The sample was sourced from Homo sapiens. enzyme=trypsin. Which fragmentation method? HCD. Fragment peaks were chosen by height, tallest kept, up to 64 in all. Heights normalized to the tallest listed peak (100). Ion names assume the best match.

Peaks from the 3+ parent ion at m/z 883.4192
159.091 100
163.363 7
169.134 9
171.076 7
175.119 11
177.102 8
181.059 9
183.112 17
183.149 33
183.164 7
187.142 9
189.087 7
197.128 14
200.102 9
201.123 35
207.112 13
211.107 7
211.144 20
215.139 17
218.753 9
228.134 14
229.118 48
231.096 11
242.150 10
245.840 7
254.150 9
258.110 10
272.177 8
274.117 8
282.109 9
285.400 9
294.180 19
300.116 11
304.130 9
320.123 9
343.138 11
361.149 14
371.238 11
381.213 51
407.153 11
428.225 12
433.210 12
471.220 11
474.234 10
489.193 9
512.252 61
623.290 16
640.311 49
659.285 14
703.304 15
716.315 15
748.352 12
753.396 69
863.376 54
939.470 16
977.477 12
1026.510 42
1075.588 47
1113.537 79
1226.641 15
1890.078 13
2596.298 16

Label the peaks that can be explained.
294.180: y(2); 381.213: y(3); 512.252: y(4); 640.311: y(5); 753.396: y(6); 939.470: y(7); 1026.510: y(8); 1113.537: y(9); 229.118: b(2); 659.285: b(6); 716.315: b(7); 863.376: b(8); 623.290: y(5)-NH3; 211.107: b(2)-H2O; 201.123: a(2); 187.142: internal LT-CO; 197.128: internal LT-H2O; 215.139: internal LT; 231.096: internal TE; 242.150: internal IQ; 274.117: internal SW; 320.123: internal DGF; 343.138: internal SSW-H2O; 361.149: internal SSW; 407.153: internal SDGF; 428.225: internal WIQ; 433.210: internal DGFL; 474.234: internal LSSW; 159.091: immonium W

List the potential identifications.
IDLDSDGFLTESELSSWIQMSFK
Assignment confidence: 0.99